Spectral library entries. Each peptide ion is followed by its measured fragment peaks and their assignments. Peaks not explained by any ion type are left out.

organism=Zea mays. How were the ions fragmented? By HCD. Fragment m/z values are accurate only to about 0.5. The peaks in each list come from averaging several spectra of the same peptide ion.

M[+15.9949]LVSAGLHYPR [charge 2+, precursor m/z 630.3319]
900.6: 100% "y8"
999.6: 55% "y9"
360.3: 32% "b3"
742.5: 29% "y6"
813.5: 23% "y7"
1000.6: 20% "y9 13C"
743.5: 8% "y6 13C"
1112.7: 6% "y10"
814.5: 6% "y7 13C"
685.5: 5% "y5"
361.2: 5% "b3 13C"
825.5: 4% "b8"
883.6: 3% "y8-NH3"
988.6: 2% "b9"
Match probability: 99%

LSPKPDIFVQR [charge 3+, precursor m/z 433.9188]
874.6: 100% "y7"
875.6: 37% "y7 13C"
662.5: 37% "y5"
549.4: 22% "y4"
777.5: 12% "y6"
663.5: 11% "y5 13C"
778.5: 4% "y6 13C"
376.2: 3% "b7 2+"
857.6: 3% "y7-NH3"
751.6: 2% "b7"
Match probability: 98%